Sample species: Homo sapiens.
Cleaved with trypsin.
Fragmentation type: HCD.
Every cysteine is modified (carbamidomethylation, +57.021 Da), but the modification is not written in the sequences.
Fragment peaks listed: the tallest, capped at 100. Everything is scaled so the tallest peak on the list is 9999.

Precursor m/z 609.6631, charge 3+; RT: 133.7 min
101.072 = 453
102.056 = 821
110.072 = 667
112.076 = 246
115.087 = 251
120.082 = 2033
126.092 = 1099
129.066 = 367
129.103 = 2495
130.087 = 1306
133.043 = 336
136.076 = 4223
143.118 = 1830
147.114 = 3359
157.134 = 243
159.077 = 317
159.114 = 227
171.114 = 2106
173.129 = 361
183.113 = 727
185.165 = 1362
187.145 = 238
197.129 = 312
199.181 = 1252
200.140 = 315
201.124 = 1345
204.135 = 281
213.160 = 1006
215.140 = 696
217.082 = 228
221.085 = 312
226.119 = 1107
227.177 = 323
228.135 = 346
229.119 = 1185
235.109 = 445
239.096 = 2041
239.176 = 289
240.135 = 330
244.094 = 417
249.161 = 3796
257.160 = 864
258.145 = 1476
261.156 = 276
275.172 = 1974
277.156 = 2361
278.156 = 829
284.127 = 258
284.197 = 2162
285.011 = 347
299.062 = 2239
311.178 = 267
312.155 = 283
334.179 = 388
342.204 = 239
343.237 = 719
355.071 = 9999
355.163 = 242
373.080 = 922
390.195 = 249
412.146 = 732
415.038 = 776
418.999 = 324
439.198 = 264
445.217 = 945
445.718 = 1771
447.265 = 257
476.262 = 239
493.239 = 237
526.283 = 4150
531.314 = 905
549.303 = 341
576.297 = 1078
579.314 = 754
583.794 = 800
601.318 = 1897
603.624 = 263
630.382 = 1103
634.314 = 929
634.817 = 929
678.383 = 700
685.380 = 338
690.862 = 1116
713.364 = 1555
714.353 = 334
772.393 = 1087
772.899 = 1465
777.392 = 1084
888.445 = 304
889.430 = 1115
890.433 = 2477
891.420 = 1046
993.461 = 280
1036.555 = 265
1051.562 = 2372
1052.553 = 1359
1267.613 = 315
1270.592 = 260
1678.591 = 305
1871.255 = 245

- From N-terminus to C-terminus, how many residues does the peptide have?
  16 amino acid residues.

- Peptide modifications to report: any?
  The answer is no.

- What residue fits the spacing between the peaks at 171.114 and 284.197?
  The two peaks differ by 113.083; this matches leucine or isoleucine (L/I), residue mass 113.084.

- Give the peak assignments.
  147.114 y1, 275.172 y2, 390.195 y3, 576.297 y5, 713.364 y6, 1051.562 y9, 526.283 y9(2+), 583.794 y10(2+), 1267.613 y11, 634.314 y11(2+), 690.862 y12(2+), 772.393 y13(2+), 171.114 b2, 284.197 b3, 447.265 b4, 129.103 y1-H2O, 130.087 y1-NH3, 257.160 y2-H2O, 258.145 y2-NH3, 143.118 a2, 439.198 int(HSVD), 476.262 int(PQIH), 101.072 Q immonium, 110.072 H immonium, 136.076 Y immonium, 634.817 y11(2+) iso1, 772.899 y13(2+) iso1

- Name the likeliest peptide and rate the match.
  GLIYLTDPQIHSVDQK
Posterior probability: 99%